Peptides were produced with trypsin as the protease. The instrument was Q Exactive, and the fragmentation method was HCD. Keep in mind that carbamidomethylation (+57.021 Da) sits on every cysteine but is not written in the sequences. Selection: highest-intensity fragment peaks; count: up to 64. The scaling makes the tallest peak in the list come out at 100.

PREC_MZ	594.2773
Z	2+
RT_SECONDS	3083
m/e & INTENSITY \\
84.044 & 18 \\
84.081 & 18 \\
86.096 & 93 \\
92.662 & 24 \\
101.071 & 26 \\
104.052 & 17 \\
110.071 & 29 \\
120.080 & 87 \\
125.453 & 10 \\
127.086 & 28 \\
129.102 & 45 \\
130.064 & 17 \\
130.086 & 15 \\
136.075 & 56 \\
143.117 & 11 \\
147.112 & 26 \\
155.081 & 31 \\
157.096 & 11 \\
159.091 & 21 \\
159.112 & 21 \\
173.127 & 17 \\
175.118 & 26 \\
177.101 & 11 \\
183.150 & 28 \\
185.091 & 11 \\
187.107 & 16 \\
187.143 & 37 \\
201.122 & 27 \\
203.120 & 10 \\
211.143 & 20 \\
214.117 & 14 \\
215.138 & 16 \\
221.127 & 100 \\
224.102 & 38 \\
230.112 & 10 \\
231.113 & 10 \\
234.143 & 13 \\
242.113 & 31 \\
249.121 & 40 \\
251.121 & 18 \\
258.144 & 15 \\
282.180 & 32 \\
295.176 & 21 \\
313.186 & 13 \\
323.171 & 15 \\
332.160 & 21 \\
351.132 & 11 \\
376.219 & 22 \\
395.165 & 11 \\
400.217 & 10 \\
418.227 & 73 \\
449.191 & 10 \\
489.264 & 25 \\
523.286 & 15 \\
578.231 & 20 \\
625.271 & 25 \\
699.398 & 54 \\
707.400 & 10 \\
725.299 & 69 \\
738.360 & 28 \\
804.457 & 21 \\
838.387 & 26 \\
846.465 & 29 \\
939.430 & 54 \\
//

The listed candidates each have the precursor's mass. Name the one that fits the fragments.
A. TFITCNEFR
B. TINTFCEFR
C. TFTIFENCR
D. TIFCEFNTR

C
Count of matched b and y ions: 4 for A, 2 for B, 7 for C and 2 for D.

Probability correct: 0.99
Ion assignments: 175.12 = y1+ +R, 449.19 = y3+ +NC, 578.23 = y4+ +E, 725.30 = y5+ +F, 838.39 = y6+ +I, 939.43 = y7+ +T, 249.12 = b2+ +TF, 231.11 = b2-H2O+, 332.16 = b3-H2O+, 221.13 = a2+, 84.04 = imm E-H2O, 86.10 = imm L/I, 120.08 = imm F